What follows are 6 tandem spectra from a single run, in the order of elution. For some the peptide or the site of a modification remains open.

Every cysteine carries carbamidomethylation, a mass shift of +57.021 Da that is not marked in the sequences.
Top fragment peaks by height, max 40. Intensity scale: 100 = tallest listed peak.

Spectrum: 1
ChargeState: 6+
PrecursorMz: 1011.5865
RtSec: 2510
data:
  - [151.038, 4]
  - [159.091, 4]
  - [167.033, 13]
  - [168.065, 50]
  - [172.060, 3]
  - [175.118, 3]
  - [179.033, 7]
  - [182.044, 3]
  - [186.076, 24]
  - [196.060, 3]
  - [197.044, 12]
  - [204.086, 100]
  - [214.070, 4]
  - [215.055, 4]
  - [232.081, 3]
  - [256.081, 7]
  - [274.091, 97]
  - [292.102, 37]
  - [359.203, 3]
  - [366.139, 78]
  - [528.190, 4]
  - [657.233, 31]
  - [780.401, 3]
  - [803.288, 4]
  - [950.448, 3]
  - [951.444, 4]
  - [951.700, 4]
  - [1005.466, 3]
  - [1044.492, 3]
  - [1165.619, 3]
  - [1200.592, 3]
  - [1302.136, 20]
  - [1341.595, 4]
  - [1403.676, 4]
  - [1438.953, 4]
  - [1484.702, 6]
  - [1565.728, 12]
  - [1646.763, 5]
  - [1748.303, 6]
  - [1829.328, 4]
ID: none found

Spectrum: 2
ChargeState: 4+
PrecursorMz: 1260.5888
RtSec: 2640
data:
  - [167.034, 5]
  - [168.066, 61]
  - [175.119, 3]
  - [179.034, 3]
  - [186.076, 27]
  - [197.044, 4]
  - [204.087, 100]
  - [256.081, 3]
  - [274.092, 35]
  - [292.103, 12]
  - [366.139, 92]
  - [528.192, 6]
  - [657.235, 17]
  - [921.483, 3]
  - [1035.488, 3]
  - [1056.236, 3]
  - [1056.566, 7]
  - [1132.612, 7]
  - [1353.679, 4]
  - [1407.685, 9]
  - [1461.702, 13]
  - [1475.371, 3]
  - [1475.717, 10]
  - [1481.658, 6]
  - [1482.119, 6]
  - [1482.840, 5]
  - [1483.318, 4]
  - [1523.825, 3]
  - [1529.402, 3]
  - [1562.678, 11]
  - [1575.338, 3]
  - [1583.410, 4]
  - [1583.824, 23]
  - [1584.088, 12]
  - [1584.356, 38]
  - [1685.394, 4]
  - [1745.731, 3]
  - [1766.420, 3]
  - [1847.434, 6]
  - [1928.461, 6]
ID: not identified

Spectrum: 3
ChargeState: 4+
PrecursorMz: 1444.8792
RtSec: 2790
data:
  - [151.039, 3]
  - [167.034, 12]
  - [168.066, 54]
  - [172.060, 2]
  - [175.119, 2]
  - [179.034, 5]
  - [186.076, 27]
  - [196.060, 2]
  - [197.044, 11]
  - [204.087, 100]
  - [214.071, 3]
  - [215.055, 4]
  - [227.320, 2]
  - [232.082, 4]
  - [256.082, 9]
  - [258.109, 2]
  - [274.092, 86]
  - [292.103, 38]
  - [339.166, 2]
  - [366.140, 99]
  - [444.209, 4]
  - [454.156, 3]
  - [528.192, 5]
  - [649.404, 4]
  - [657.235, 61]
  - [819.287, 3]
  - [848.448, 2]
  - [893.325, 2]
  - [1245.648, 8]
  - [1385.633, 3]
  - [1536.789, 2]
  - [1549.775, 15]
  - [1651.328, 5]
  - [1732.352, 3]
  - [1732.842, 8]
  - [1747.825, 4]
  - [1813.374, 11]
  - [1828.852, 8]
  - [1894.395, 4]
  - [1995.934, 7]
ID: no confident match

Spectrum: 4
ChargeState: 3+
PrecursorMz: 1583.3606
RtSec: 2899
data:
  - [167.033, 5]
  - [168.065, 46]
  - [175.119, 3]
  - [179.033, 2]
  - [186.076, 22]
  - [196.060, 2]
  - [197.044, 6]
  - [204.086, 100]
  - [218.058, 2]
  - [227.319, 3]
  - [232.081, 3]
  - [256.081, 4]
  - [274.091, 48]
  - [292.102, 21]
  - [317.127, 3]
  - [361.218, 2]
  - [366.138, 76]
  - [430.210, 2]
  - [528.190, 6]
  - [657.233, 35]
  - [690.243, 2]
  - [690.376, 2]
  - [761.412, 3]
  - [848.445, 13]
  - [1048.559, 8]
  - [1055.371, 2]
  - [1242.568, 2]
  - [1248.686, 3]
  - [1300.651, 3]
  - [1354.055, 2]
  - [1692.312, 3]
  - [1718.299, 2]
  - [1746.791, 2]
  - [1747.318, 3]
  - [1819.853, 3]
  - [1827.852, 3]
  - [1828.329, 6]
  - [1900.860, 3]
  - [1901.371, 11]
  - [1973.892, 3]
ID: none found

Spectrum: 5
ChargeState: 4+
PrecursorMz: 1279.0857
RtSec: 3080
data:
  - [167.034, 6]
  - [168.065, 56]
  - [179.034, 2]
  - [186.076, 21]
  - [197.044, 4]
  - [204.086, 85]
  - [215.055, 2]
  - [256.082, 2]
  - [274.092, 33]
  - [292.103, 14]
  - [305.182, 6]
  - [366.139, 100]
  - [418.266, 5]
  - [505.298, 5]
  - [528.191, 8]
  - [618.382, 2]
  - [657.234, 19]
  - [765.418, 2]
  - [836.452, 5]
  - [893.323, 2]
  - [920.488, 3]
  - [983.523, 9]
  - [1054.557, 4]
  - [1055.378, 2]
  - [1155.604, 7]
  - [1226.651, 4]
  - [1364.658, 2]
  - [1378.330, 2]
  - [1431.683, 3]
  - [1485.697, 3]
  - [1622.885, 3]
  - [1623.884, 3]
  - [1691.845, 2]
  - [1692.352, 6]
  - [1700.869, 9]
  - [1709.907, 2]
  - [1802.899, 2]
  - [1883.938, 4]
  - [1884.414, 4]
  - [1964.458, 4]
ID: QLAHQSN[+1913.6770]STNIFFSPVSIATAFAM[+15.9949]LSLGTK isolated at M+2 (probable)
Peak assignments: 366.14 oxonium HexHexNAc, 204.09 oxonium HexNAc, 168.07 oxonium HexNAc-2H2O, 274.09 oxonium NeuAc-H2O, 186.08 oxonium HexNAc-H2O, 657.23 oxonium HexHexNAcNeuAc, 292.10 oxonium NeuAc, 1700.87 Y1^2+, 983.52 y9, 528.19 oxonium Hex2HexNAc, 1155.60 y11, 305.18 y3, 505.30 y5, 836.45 y8, 418.27 y4, 1226.65 y12, 1054.56 y10, 1964.46 Y4^2+, 1623.88 y16 iso1, 1622.89 y16, 920.49 y18-NH3^2+, 765.42 y7, 618.38 y6, 1709.91 y17

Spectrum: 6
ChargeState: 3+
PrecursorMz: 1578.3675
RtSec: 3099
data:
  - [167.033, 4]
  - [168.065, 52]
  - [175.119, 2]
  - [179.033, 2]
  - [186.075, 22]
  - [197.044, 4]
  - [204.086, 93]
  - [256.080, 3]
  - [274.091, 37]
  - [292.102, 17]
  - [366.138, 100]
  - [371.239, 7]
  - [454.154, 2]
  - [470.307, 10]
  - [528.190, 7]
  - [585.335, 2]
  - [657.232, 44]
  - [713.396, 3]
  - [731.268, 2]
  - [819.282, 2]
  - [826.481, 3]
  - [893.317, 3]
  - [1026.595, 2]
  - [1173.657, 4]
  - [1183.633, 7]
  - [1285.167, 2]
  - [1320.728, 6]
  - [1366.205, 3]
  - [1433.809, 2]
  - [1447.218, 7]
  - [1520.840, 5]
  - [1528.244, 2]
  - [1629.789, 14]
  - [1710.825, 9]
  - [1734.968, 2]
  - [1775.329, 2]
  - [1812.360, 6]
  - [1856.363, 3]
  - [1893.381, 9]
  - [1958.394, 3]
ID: VSN[+2569.9046]QTLSLFFTVLQDVPVR (probable)
Peak assignments: 366.14 oxonium HexHexNAc, 204.09 oxonium HexNAc, 168.07 oxonium HexNAc-2H2O, 657.23 oxonium HexHexNAcNeuAc, 274.09 oxonium NeuAc-H2O, 186.08 oxonium HexNAc-H2O, 292.10 oxonium NeuAc, 470.31 y4, 1183.63 Y1^2+, 528.19 oxonium Hex2HexNAc, 371.24 y3, 1447.22 Y4^2+, 1320.73 y11, 1520.84 y13, 1173.66 y10, 826.48 y7, 713.40 y6, 1366.21 Y3^2+, 1026.60 y9, 1433.81 y12, 175.12 y1, 585.34 y5, 1528.24 Y5^2+, 1734.97 y15, 1285.17 Y2^2+

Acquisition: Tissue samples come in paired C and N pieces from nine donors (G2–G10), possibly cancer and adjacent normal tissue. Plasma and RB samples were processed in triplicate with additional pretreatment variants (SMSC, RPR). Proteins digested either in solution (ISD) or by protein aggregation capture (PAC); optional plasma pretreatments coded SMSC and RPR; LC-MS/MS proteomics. Conditions of this sample: material: plasma. Digestion was done with trypsin. Fragmentation technique: HCD.